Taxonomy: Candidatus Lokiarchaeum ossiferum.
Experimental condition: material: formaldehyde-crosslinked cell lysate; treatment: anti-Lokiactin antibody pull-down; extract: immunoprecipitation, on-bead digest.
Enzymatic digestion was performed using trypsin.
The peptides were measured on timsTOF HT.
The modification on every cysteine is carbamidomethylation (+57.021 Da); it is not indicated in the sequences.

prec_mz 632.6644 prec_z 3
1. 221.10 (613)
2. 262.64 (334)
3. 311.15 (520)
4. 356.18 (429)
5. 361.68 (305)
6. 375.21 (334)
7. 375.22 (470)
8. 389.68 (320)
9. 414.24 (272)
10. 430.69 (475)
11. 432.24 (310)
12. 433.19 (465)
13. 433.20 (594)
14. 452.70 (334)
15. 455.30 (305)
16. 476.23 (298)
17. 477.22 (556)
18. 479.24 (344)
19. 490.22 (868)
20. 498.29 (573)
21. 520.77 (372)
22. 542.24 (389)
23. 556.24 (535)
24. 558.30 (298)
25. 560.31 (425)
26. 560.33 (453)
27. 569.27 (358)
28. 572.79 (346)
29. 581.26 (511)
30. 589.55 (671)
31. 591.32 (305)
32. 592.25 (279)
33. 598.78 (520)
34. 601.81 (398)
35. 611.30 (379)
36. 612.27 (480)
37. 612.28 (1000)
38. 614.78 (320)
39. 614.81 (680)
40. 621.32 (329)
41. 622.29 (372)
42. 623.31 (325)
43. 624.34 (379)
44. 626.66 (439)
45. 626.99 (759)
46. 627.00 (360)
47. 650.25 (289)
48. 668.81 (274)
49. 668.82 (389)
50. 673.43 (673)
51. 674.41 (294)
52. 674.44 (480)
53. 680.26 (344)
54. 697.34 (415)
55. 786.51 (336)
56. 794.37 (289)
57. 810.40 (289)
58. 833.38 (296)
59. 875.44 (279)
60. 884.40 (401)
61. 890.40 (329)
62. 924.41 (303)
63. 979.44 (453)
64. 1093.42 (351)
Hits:
* HRNPDTGSGGMLLGKVEK (high)
Formula: C79H134N26O26S
Calculated monoisotopic mass: 1894.9683 Da
Precursor error: +1.6 ppm
Matched intensity: 30%
Backbone bonds with an ion: 9 of 17
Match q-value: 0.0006
Protein match: L-erythro-3,5-diaminohexanoate dehydrogenase N-terminal domain-containing protein (NEF87_002591, A0ABY6HUP6)
Residues whose order the peaks leave open: H1-G7, V16-E17
Annotation: 375.22: y3, 389.68: b7^2, 414.24: internal GKVE, 433.20: b8^2, 452.70: b9-H2O^2, 490.22: b10^2, 560.33: y5, 612.28: b12^2, 626.66: precursor-H2O^3, 626.99: precursor-NH3^3, 668.82: b13^2, 673.43: y6, 697.34: b14^2, 786.51: y7, 875.44: b17^2, 979.44: b10